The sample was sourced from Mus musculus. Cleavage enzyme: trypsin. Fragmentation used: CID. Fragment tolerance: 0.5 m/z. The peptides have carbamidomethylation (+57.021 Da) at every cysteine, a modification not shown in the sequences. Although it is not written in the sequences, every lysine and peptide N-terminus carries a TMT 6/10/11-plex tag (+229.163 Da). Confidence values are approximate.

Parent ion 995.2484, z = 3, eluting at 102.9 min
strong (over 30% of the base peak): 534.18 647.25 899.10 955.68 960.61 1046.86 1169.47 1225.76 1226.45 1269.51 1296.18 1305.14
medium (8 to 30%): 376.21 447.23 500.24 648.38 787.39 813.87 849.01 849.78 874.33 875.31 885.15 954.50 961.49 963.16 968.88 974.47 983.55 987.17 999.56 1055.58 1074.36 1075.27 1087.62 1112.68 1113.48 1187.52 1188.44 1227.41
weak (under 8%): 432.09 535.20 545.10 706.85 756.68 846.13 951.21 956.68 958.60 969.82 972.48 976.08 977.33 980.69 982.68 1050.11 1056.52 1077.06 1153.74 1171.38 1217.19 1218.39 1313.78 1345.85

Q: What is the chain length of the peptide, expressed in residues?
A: Number of residues: 22.

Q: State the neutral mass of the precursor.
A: The expression (m/z − 1.00728) × 3 evaluates to 2982.723 Da.

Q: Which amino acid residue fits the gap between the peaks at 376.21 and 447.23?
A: Spacing 71.02 -> alanine (A), residue mass 71.04.

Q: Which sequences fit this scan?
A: NKPEVDEAAVDAVLSLNIISAK
Confidence: very high, 99%
Alternatives: none

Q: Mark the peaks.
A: y1 = 376.21, y2 = 447.23, y3 = 534.18, y3+i = 535.20, y4 = 647.25, y4+i = 648.38, b9^2 = 706.85, b11^2 = 813.87, b12^2 = 849.78, y6 = 874.33, y6+i = 875.31, b13^2 = 899.10, b14^2 = 955.68, b16^2 = 1055.58, y8 = 1074.36, b17^2 = 1112.68, b18^2 = 1169.47, y9 = 1187.52, y9+i = 1188.44, b19^2 = 1225.76, b20^2 = 1269.51, b21^2 = 1305.14

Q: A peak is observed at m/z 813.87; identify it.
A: m/z 813.87 is b11^2: the first 11 residues (NKPEVDEAAVD), charge 2+.